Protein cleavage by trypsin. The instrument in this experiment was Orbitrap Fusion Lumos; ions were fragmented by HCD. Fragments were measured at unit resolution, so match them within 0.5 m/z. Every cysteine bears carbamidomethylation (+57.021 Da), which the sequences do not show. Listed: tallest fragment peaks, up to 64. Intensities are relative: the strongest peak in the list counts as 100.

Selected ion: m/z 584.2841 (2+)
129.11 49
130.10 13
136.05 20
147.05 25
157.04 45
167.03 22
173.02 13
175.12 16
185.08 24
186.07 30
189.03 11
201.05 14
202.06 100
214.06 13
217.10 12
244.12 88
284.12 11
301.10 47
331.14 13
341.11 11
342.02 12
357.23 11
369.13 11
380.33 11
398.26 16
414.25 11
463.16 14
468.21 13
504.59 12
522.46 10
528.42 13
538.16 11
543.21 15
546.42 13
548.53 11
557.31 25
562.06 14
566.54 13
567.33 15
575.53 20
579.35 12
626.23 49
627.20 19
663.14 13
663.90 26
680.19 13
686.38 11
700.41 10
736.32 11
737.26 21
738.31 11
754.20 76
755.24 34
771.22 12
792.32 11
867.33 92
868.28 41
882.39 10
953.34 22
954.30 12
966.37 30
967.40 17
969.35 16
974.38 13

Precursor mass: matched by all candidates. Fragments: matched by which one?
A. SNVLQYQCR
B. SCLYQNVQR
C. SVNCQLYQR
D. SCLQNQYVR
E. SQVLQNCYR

A

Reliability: 0.99
Marked peaks:
| m/z | ion |
|---|---|
| 175.12 | y1 |
| 463.16 | y3 |
| 626.23 | y4 |
| 754.20 | y5 |
| 867.33 | y6 |
| 966.37 | y7 |
| 202.06 | b2 |
| 301.10 | b3 |
| 414.25 | b4 |
| 157.04 | y1-H2O |
| 737.26 | y5-NH3 |
| 185.08 | b2-NH3 |
| 284.12 | b3-NH3 |
| 136.05 | imm(Y) |
| 627.20 | y4 13C |
| 738.31 | y5-NH3 13C |
| 755.24 | y5 13C |
| 868.28 | y6 13C |
| 967.40 | y7 13C |